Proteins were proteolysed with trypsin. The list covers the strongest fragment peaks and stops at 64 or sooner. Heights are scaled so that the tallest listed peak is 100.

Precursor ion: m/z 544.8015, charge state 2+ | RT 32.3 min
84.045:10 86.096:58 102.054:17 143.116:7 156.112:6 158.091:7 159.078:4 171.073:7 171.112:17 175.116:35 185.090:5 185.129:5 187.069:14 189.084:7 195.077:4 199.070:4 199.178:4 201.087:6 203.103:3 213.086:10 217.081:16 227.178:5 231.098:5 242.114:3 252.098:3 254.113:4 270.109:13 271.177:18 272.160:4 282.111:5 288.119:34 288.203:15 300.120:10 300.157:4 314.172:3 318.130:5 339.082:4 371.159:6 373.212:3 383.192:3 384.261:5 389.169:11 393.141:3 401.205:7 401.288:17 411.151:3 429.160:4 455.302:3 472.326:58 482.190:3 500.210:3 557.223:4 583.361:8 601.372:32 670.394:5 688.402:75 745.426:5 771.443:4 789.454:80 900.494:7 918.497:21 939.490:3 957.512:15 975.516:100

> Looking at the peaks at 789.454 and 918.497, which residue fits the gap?
The gap amounts to 129.043; the matching residue is glutamate (E) at residue mass 129.043.

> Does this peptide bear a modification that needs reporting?
No, none.

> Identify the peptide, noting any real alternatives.
- LGETSEAILR, 0.99

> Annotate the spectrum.
y9 = 975.516, y7 = 789.454, y6 = 688.402, y4 = 472.326, imm(L/I) = 86.096, y1 = 175.116, int. GET = 288.119, y5 = 601.372, y8 = 918.497, y2-NH3 = 271.177, imm(E) = 102.054, y3 = 401.288, b2 = 171.112, int. SE = 217.081, y9-H2O = 957.512, y2 = 288.203, int. GE = 187.069, int. GET-H2O = 270.109, int. TSEA = 389.169, int. ET-H2O = 213.086, int. ETS-H2O = 300.120, imm(E-H2O) = 84.045, y5-H2O = 583.361, a2 = 143.116, y1-NH3 = 158.091, int. TS = 189.084, y8-H2O = 900.494, b4 = 401.205, int. TS-H2O = 171.073, int. EA = 201.087, y3-NH3 = 384.261, int. AI = 185.129, int. ET = 231.098, y6-H2O = 670.394, int. IL = 227.178, int. ETS = 318.130, a3 = 272.160, int. GE-CO = 159.078, b3 = 300.157, y7-H2O = 771.443, int. SE-H2O = 199.070, int. IL-CO = 199.178, y4-NH3 = 455.302, b4-H2O = 383.192, a4 = 373.212, int. ET-CO = 203.103, int. EAI = 314.172